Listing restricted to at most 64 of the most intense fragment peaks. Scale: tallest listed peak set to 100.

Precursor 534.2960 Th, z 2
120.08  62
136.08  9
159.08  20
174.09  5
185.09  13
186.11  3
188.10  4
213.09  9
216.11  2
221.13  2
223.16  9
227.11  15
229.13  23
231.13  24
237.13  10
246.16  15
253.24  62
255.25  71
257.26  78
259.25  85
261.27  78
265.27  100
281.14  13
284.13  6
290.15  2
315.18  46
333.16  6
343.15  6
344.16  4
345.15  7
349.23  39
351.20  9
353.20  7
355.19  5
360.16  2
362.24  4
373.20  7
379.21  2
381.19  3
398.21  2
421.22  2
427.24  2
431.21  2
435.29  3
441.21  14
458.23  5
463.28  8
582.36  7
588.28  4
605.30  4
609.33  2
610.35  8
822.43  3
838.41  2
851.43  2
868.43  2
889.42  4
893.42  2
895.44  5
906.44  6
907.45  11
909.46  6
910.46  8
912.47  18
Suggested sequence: (tmtpro)-GTFPDAR (95%)
Modified residues: a TMTpro tag on the N-terminus; Share of listed intensity explained: 17%; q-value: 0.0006; From protein: Non-POU domain-containing octamer-binding protein (Nono, A0A8C2L8F1); Protein's organism: Cricetulus griseus; Neutral mass: 1066.577 Da; Order not fixed by the main ion series: P4-D5, A6-R7
Labelled peaks:
ion	m/z
imm F	120.08
y2-NH3	229.13
y2	246.16
y4-NH3	441.21
b3	610.35
b2	463.28
a3	582.36
y4	458.23
y5	605.30
y5-NH3	588.28
b1	362.24
y3-NH3	344.16
a2	435.29
b5	822.43

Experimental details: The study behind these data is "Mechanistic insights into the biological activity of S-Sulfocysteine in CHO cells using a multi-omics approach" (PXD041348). In terms of species, the sample is from Cricetulus griseus. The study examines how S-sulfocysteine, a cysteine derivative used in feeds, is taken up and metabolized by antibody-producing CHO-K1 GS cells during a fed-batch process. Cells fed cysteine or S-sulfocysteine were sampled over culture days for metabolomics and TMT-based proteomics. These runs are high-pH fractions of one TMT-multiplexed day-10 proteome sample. Protease: trypsin. The instrument in this experiment was timsTOF Pro.